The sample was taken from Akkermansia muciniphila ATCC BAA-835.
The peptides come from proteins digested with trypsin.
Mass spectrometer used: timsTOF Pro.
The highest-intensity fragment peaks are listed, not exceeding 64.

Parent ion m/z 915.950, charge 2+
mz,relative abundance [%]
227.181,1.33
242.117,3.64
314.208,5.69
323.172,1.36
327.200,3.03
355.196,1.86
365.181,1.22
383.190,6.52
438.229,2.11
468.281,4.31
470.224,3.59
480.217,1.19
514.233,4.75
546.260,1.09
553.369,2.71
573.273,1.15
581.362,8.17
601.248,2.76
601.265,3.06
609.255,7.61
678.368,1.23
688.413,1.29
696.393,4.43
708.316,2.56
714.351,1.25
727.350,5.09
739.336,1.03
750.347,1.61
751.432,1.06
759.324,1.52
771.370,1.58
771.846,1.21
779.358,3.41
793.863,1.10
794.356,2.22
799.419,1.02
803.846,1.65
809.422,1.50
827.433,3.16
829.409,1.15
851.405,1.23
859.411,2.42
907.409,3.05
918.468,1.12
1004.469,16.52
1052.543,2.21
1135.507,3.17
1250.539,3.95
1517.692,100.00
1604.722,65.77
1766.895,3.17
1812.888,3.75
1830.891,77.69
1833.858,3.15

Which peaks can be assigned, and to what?
b3: 314.208
int ISPG: 355.196
int PGID: 383.190
b5: 468.281
y4: 480.217
int PGIDM: 514.233
a6: 553.369
b6: 581.362
y5: 609.255
b7: 696.393
y6: 708.316
y15-18^2: 750.347
y7: 779.358
y16-18^2: 793.863
y16-17^2: 794.356
b8-18: 809.422
b8: 827.433
y17^2: 859.411
y9: 907.409
y10: 1004.469
b11: 1052.543
y11: 1135.507
y12: 1250.539
y15: 1517.692
y16: 1604.722
p: 1830.891

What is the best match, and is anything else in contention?
- IISPGIDMPGAAVEM(+15.99)EGK (confidence 99%)